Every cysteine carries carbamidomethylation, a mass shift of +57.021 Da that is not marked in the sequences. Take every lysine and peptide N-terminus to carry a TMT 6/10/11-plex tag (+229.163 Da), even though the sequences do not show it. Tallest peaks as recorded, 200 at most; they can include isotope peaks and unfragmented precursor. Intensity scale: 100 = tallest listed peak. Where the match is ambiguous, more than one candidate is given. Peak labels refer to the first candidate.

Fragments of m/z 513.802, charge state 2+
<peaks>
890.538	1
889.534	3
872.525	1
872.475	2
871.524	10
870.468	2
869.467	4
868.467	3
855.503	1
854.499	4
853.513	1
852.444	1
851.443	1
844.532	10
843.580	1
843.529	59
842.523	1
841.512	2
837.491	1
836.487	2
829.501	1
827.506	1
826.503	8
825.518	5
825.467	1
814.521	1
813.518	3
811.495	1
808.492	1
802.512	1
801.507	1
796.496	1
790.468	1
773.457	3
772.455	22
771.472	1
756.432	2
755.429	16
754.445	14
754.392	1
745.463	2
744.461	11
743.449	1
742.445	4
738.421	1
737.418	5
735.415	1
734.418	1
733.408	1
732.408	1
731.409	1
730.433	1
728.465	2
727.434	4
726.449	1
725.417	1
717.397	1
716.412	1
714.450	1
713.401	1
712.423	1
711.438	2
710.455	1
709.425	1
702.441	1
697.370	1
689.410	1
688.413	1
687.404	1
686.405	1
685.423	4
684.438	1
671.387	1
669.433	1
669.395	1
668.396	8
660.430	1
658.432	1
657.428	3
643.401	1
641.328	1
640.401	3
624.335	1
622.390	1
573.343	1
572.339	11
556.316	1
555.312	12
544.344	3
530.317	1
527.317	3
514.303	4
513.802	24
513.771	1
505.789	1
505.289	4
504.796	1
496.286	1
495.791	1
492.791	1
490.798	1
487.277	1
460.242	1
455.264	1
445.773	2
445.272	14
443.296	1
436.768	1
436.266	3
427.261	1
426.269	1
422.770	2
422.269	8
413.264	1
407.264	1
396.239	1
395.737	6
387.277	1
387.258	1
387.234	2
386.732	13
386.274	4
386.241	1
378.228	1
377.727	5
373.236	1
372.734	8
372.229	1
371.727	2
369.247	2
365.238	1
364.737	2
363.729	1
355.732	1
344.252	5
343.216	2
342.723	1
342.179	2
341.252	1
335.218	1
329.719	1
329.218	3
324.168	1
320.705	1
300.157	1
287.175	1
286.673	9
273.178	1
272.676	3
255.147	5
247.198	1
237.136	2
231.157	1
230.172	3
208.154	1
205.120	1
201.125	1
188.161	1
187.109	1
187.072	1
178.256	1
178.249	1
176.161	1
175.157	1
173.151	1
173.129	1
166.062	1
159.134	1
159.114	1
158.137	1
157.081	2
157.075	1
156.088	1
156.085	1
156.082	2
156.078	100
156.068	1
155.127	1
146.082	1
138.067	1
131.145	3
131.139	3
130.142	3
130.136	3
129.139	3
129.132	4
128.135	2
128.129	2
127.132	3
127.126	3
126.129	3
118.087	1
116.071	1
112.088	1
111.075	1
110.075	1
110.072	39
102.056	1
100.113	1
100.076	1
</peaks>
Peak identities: Imm-E at 102.06, Imm-H at 110.07, Imm-H isotope at 111.08, Imm-R-NH3 at 112.09, reporter at 126.13, reporter at 127.13, reporter at 127.13, reporter at 128.13, reporter at 128.14, reporter at 129.13, reporter at 129.14, reporter at 130.14, reporter at 130.14, reporter at 131.14, reporter at 131.15, y1-H2O at 138.07, y1 at 156.08, internal SV-CO at 159.11, internal IS-CO at 173.13, internal GE at 187.07, internal SV at 187.11, internal IS at 201.13, intact tag at 230.17, y2-H2O at 237.14, y2 at 255.15, internal GEI at 300.16, y3-H2O at 324.17, y3 at 342.18, b4++ at 343.22, b5-H2O++ at 377.73, b5-H2O++ isotope at 378.23, b1 at 386.27, b5++ at 386.73, b5++ isotope at 387.23, b2-NH3 at 426.27, b6-H2O++ at 427.26, b6++ at 436.27, b6++ isotope at 436.77, b2 at 443.30, y4 at 455.26, precursor-H2O++ at 504.80, precursor-NH3++ at 505.29, precursor-NH3++ isotope at 505.79, precursor++ at 513.80, precursor++ isotope at 514.30, a3 at 544.34, b3-NH3 at 555.31, b3-NH3 isotope at 556.32, b3 at 572.34, b3 isotope at 573.34, y6 at 641.33, a4 at 657.43, a4 isotope at 658.43, b4-NH3 at 668.40, b4-NH3 isotope at 669.40, b4 at 685.42, a5 at 744.46, a5 isotope at 745.46, b5-H2O at 754.45, b5-NH3 at 755.43, b5-NH3 isotope at 756.43, b5 at 772.46, b5 isotope at 773.46, a6 at 843.53, a6 isotope at 844.53, b6-H2O at 853.51, b6-NH3 at 854.50, b6-NH3 isotope at 855.50, b6 at 871.52, b6 isotope at 872.53
Proposed peptide: RGEISVH (prob. 95%)
Molecular formula: C41[13C]4H76N13[15N]O13 | Cleavages seen: 6 of 6 | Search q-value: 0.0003 | Protein match: Lysine--tRNA ligase (lysS, B8FZE8) | Precursor neutral mass: 1025.589 Da | Cleavage: one end was not made by the enzyme | Order not fixed by the main ion series: none

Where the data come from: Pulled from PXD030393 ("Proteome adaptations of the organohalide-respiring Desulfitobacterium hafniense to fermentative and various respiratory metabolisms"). The sample under study is from Desulfitobacterium hafniense DCB-2. Sample conditions: strain: DCB-2; material: cells; extract: OFF-Gel peptide fraction; fraction: 10. Proteolysis: trypsin. Instrument and fragmentation method: Orbitrap Fusion Lumos, HCD.